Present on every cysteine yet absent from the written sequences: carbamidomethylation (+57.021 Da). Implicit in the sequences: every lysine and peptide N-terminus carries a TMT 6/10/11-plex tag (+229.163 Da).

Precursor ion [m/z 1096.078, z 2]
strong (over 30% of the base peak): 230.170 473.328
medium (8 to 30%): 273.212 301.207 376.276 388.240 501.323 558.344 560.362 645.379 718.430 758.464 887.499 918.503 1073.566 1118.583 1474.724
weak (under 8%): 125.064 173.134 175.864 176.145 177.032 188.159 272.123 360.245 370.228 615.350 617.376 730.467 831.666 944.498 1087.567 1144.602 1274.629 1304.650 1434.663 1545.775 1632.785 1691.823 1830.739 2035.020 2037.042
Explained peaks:
- 376.276: y1 +K
- 473.328: y2 +P
- 560.362: y3 +S
- 718.430: y5 +AS
- 918.503: y7 +AE
- 1118.583: y9 +AE
- 1304.650: y11 +GE
- 301.207: b1 +A
- 388.240: b2 +S
- 501.323: b3 +L
- 558.344: b4 +G
- 645.379: b5 +S
- 758.464: b6 +L
- 887.499: b7 +E
- 1073.566: b9 +GE
- 1144.602: b10 +A
- 370.228: b2-H2O
- 273.212: a1
- 360.245: a2
- 730.467: a6
- 1087.567: precursor-NH3 2+
- 272.123: int(AEA)
- 230.170: intact tag
Candidates, best first:
  ASLGSLEGEAEAEASSPK, 99%
Mods: only the fixed ones
Chemical formula: C87[13C]8H157N21[15N]2O35
Calculated mass: 2190.1422 Da
Share of listed intensity explained: 86%
Bonds covered: 14 of 17
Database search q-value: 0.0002
Protein match: Neuroblast differentiation-associated protein AHNAK (AHNAK, Q09666)
Protein positions: 5748-5765
Taxon: Homo sapiens
Neutral mass: 2190.141 Da

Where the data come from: The specimen is from Homo sapiens. The study measures time-resolved protein secretion of the hepatocyte cell lines HepG2 and HepaRG after acute-phase stimulation with IL1b or IL6, using short serum-free collection windows over several days. It also tests ADAM and matrix metalloprotease inhibitors, such as TAPI-0, for their effect on cell surface shedding. Samples were multiplexed with TMT labels. The sample: material: secretome (cell culture supernatant). Enzyme: trypsin. Spectra from Q Exactive.